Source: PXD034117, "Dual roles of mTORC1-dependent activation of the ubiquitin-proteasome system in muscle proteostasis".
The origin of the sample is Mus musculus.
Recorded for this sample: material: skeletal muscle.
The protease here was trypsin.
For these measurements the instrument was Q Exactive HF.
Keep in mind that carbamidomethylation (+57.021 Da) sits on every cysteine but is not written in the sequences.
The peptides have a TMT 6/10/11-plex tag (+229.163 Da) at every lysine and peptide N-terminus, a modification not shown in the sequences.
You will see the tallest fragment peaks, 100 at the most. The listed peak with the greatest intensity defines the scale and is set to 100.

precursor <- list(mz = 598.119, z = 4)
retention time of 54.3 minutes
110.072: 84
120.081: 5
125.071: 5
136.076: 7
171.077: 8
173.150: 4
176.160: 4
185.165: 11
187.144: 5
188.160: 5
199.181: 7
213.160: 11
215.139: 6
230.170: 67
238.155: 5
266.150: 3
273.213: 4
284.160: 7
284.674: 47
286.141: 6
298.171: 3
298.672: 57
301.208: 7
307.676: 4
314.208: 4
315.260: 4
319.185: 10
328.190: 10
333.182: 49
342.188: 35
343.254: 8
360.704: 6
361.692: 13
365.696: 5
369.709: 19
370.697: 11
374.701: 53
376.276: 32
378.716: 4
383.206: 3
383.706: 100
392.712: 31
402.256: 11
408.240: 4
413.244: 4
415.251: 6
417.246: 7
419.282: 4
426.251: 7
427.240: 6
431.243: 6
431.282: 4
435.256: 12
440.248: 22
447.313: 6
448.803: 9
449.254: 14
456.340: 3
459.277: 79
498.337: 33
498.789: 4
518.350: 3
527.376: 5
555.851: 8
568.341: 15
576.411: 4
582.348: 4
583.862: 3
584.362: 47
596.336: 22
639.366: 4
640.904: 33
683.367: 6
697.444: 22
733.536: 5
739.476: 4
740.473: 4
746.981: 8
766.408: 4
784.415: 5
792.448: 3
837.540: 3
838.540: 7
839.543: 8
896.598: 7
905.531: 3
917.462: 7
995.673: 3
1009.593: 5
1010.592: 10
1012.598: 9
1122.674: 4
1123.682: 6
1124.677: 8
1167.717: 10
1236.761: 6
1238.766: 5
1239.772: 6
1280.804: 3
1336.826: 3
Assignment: ATGHSTLVLIGDVYKK [99%]
Mods: only the fixed ones | Calculated monoisotopic mass: 2388.4349 Da | Bond coverage: 15 of 15 | Protein: Myomesin-1 (Myom1, Q62234) | Residues: 1307-1322 | Organism: Mus musculus | Neutral mass: 2388.447 Da | Order taken from the database: none
Marked peaks: imm. H = 110.07; imm. Y = 136.08; LV-CO internal = 185.17; TL-CO internal = 187.14; LV internal = 213.16; TL internal = 215.14; tag ion = 230.17; a1 = 273.21; IGD internal = 286.14; b4^2 = 298.67; b1 = 301.21; TLV internal = 314.21; b5-H2O^2 = 333.18; b5^2 = 342.19; y1 = 376.28; b6-H2O^2 = 383.71; b6^2 = 392.71; b2 = 402.26; a3 = 431.28; b7-H2O^2 = 440.25; y3^2 = 448.80; b7^2 = 449.25; b3 = 459.28; y4^2 = 498.34; b8^2 = 498.79; y5^2 = 555.85; a4 = 568.34; y6^2 = 584.36; b4 = 596.34; y7^2 = 640.90; b5 = 683.37; y8^2 = 697.44; y2 = 733.54; y9^2 = 746.98; b6-H2O = 766.41; b6 = 784.42; y3 = 896.60; y4 = 995.67; y6 = 1167.72; y7 = 1280.80